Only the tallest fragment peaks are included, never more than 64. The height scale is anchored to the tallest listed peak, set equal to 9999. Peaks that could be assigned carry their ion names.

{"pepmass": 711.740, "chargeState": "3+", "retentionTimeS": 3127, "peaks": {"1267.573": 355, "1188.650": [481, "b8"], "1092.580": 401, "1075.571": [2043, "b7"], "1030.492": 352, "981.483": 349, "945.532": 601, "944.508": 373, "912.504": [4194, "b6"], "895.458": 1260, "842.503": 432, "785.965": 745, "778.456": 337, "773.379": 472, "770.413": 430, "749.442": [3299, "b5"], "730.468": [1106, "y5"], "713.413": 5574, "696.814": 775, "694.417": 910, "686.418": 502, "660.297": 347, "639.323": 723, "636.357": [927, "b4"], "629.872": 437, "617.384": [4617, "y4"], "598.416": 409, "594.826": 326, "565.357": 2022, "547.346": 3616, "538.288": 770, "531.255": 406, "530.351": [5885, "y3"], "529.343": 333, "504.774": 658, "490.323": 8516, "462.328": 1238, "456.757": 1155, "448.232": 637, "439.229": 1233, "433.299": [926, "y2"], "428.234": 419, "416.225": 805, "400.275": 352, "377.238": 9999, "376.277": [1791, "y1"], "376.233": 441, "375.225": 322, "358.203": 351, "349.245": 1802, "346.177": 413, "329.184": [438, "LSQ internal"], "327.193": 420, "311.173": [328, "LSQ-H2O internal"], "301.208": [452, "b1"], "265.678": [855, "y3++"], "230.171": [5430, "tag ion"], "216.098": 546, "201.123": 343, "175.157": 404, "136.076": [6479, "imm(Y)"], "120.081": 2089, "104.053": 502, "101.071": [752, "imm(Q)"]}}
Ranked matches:
- [TMT6plex]-AYTALYYLSQLSPGK[TMT6plex] (99%)
Monoisotopic mass: 2132.1923 Da
Explained intensity: 42%
Cleavages seen: 11 of 14
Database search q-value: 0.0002
Source protein: Crystallin zeta like 1 (Cryzl1, Q5XI39)
Residues: 132-146
Neutral mass: 2132.198 Da
Order taken from the database: Y2-A4, S9-Q10

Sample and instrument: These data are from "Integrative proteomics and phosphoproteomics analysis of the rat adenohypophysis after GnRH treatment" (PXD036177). Biological source: Rattus norvegicus. Digestion of the proteins employed trypsin. Fragmentation by HCD; spectra measured on Q Exactive HF.